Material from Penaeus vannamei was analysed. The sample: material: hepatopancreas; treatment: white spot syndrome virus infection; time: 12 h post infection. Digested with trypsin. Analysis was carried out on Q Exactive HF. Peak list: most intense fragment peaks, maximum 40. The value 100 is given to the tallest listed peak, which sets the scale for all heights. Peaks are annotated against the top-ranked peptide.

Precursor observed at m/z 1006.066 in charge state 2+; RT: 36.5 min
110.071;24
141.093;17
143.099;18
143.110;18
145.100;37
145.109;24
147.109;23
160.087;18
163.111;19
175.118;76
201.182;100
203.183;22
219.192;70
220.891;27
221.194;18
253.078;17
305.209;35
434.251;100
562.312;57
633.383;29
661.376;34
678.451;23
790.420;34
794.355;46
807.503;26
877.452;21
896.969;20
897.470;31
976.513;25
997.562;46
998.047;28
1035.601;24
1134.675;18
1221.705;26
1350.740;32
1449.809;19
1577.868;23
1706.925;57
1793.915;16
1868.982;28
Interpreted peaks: 175.118 is y1 +R | 678.451 is y3 +AK[iTRAQ8plex] | 1035.601 is y6 +VEE | 1134.675 is y7 +V | 1221.705 is y8 +S | 1350.740 is y9 +E | 1449.809 is y10 +V | 1577.868 is y11 +Q | 434.251 is b1 +[iTRAQ8plex]-E | 562.312 is b2 +Q | 661.376 is b3 +V | 790.420 is b4 +E | 877.452 is b5 +S | 976.513 is b6 +V | 633.383 is a3 | 305.209 is tag ion
Best match: [iTRAQ8plex]-EQVESVVEEAK[iTRAQ8plex]R (99%)
Mods: an iTRAQ 8-plex tag on the N-terminus and an iTRAQ 8-plex tag on K11
Explained intensity: 43%
Backbone bonds with an ion: 8 of 11
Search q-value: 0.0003
Measured neutral mass: 2010.117 Da
Stretches of unproven order: V7-E9, A10-K11